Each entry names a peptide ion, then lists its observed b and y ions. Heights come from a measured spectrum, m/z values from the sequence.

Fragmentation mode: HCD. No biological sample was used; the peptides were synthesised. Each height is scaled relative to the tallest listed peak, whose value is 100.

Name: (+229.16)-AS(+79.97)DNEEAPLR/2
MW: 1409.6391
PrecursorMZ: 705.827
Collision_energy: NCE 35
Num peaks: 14
175.119 73 y1
288.203 2 y2
301.207 34 b1
385.256 35 y3
456.293 100 y4
468.206 5 b2
583.233 17 b3
585.336 35 y5
714.378 7 y6
826.318 11 b5
828.421 58 y7
943.448 24 y8
955.361 18 b6
1026.398 17 b7

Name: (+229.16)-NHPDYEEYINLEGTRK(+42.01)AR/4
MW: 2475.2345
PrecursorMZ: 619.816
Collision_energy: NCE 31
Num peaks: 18
241.140 19 b2(2+)
344.213 18 b1
347.180 75 b4(2+)
365.720 20 y6(2+)
428.711 16 b5(2+)
481.272 100 b2
493.232 20 b6(2+)
543.804 16 y9(2+)
557.754 21 b7(2+)
600.346 32 y10(2+)
639.285 16 b8(2+)
665.997 56 y16(3+)
681.878 38 y11(2+)
746.399 70 y12(2+)
810.921 45 y13(2+)
892.452 79 y14(2+)
949.966 26 y15(2+)
998.492 12 y16(2+)

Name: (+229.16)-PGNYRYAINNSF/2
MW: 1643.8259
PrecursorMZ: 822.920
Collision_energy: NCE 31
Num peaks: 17
166.086 7 y1
253.118 16 y2
367.161 7 y3
490.761 7 b6(2+)
498.287 10 b3
526.280 15 b7(2+)
582.822 28 b8(2+)
639.843 43 b9(2+)
661.351 9 b4
696.865 100 b10(2+)
740.381 95 b11(2+)
817.452 9 b5
980.515 6 b6
1051.552 8 b7
1164.636 20 b8
1278.679 8 b9
1318.617 9 y11

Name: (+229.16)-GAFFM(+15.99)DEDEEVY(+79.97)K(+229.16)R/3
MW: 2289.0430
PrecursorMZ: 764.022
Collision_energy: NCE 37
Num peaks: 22
120.081 32 imm. F
175.119 75 y1
266.692 8 y2(2+)
287.192 27 b1
358.229 58 b2
388.207 10 y3(2+)
437.741 52 y4(2+)
502.262 24 y5(2+)
505.297 94 b3
532.377 6 y2
566.784 100 y6(2+)
652.366 66 b4
688.818 41 y8(2+)
746.332 16 y9(2+)
775.406 14 y3
799.401 7 b5
874.475 7 y4
914.428 11 b6
1043.471 5 b7
1132.560 7 y6
1158.497 7 b8
1247.587 6 y7

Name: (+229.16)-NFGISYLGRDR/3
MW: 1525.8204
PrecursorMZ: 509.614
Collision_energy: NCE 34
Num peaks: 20
175.119 100 y1
252.138 2 y4(2+)
290.146 8 y2
308.680 10 y5(2+)
344.213 17 b1
390.212 11 y6(2+)
433.728 18 y7(2+)
446.247 3 y3
490.270 8 y8(2+)
491.282 20 b2
518.780 6 y9(2+)
548.303 72 b3
592.315 14 y10(2+)
616.353 9 y5
661.387 31 b4
676.862 86 b10(2+)
748.419 30 b5
779.416 3 y6
866.448 3 y7
911.482 7 b6

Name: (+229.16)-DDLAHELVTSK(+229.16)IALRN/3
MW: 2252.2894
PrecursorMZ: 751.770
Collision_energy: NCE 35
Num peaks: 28
133.061 5 y1
289.162 3 y2
345.197 40 b1
391.206 54 b5(2+)
455.727 100 b6(2+)
460.224 53 b2
473.283 11 y4
512.269 36 b7(2+)
515.832 5 y7(2+)
561.803 10 b8(2+)
566.356 11 y8(2+)
573.308 22 b3
586.367 7 y5
615.890 7 y9(2+)
644.345 65 b4
672.432 11 y10(2+)
736.954 6 y11(2+)
781.404 12 b5
805.483 13 y12(2+)
834.472 10 b11(2+)
841.002 11 y13(2+)
897.544 9 y14(2+)
910.447 15 b6
926.533 6 b13(2+)
983.075 6 b14(2+)
1131.705 16 y8
1230.773 9 y9
1343.857 5 y10

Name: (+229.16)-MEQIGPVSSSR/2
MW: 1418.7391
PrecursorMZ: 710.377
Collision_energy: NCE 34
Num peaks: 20
175.119 54 y1
262.151 10 y2
349.183 9 y3
361.211 56 b1
436.215 18 y4
490.253 67 b2
535.283 3 y5
618.312 94 b3
632.336 22 y6
689.358 100 y7
731.396 81 b4
788.417 75 b5
802.442 33 y8
885.470 5 b6
930.500 41 y9
984.539 29 b7
1059.543 40 y10
1071.571 9 b8
1158.603 4 b9
1245.635 10 b10

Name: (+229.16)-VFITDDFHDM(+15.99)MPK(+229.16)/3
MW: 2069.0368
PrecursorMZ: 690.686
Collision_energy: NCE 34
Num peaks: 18
329.239 15 b1
376.276 21 y1
473.328 100 y2
476.307 12 b2
502.249 16 y6(2+)
575.783 15 y7(2+)
589.391 13 b3
602.814 12 b8(2+)
604.369 22 y3
633.296 1 y8(2+)
660.327 56 b9(2+)
733.845 16 b10(2+)
751.404 10 y4
799.365 2 b11(2+)
805.466 21 b5
866.431 16 y5
920.493 77 b6
1067.561 34 b7

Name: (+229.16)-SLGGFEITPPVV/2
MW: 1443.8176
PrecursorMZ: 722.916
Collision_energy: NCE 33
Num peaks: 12
217.155 1 y2
314.207 12 y3
317.202 2 b1
411.260 100 y4
430.286 2 b2
487.308 2 b3
512.308 3 y5
544.329 3 b4
691.398 8 b5
820.440 27 b6
933.524 24 b7
1034.572 47 b8

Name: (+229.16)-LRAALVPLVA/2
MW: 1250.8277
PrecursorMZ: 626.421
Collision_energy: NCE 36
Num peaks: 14
189.123 16 y2
302.207 1 y3
343.254 2 b1
377.760 8 b5(2+)
399.260 11 y4
427.295 42 b6(2+)
475.821 100 b7(2+)
499.355 1 b2
532.363 92 b8(2+)
581.897 24 b9(2+)
641.430 2 b4
754.514 14 b5
853.582 43 b6
1063.719 24 b8

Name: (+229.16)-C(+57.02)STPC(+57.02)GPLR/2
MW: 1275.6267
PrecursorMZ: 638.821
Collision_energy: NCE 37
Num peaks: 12
175.119 94 y1
385.256 12 y3
390.201 41 b1
442.277 12 y4
477.233 35 b2
578.281 100 b3
699.361 53 y6
800.408 18 y7
835.364 35 b5
887.440 53 y8
892.385 88 b6
1102.522 29 b8